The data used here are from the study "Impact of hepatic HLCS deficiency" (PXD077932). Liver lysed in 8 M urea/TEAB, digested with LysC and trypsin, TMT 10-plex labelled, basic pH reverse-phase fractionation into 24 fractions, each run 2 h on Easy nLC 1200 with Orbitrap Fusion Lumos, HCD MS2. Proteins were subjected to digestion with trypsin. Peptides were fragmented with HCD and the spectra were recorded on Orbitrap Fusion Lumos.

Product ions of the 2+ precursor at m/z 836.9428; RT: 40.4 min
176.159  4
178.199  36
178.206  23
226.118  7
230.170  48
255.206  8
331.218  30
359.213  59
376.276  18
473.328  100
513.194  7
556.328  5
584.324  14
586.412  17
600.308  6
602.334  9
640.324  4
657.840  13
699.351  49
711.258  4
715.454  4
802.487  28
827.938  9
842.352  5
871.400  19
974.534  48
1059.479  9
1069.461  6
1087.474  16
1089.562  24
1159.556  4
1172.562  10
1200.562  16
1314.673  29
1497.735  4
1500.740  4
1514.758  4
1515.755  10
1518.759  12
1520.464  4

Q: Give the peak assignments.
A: 226.118 [int(PQ)]; 230.170 [cleaved tag]; 331.218 [a1+]; 359.213 [b1+]; 376.276 [y1+]; 473.328 [y2+]; 513.194 [int(PQN[Deamidated]GD)]; 556.328 [a3+]; 584.324 [b3+]; 586.412 [y3+]; 600.308 [y9-H2O++]; 657.840 [y10++]; 699.351 [b4+]; 715.454 [y4+]; 802.487 [y5+]; 827.938 [precursor-H2O++]; 871.400 [b6+]; 974.534 [y7+]; 1059.479 [a8+]; 1069.461 [b8-H2O+]; 1087.474 [b8+]; 1089.562 [y8+]; 1172.562 [a9+]; 1200.562 [b9+]; 1314.673 [y10+]

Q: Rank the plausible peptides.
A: [TMT6plex]-EPQN[Deamidated]GDSELPK[TMT6plex]
ID confidence: near certain, 99%

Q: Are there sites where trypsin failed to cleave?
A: Zero missed sites.

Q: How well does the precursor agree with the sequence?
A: Using the theoretical m/z of 836.9433, one obtains an error of -0.6 ppm.